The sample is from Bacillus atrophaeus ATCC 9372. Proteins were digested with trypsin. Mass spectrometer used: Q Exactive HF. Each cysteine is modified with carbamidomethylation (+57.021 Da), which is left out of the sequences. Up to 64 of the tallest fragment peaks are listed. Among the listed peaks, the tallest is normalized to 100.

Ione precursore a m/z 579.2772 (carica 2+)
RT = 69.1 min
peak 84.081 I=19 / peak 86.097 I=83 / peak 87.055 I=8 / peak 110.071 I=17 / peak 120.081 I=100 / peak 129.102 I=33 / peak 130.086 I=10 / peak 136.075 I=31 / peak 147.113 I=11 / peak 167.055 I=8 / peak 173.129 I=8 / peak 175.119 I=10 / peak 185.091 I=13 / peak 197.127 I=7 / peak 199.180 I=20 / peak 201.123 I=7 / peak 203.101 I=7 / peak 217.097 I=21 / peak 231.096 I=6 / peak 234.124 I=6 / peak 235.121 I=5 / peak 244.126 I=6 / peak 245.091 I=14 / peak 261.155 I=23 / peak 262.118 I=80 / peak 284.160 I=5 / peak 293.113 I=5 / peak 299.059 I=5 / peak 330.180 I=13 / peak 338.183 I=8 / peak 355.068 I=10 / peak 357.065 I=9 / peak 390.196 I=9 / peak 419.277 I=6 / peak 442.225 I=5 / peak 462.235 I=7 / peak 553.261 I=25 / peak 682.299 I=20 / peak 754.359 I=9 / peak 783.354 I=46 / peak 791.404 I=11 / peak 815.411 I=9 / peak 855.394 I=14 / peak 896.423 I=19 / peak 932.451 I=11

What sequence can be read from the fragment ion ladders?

Precursor at m/z 579.2772 and 2+, hence neutral mass 1156.540 Da.

y series (read from the C-terminus; start 19.018, water plus a proton):
y1 147.113: +128.095 = K
y2 261.155: +114.042 = N
y3 390.196: +129.041 = E
y4 553.261: +163.065 = Y
y5 682.299: +129.038 = E
y6 783.354: +101.055 = T
y7 896.423: +113.069 = L/I
Subtract the last y ion from the whole peptide (MH+): 261.12 = maybe F + N; order not shown

Together the steps give <gap 261.12>LTEYENK, with each open stretch written as its mass. Leu and Ile weigh the same, so both are written L.

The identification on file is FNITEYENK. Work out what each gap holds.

- FN: calculated 261.111, observed 261.12
Whole peptide: calculated 1156.540 Da, measured 1156.540.

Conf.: confident, 99%
Fragment matches: 84.081 (K-17 immonium); 86.097 (L/I immonium); 87.055 (N immonium); 120.081 (F immonium); 129.102 (y1-18); 130.086 (y1-17); 136.075 (Y immonium); 147.113 (y1); 203.101 (internal TE-28); 231.096 (internal TE); 234.124 (a2); 244.126 (y2-17); 245.091 (b2-17); 261.155 (y2); 262.118 (b2); 293.113 (internal EY); 390.196 (y3); 553.261 (y4); 682.299 (y5); 783.354 (y6); 896.423 (y7)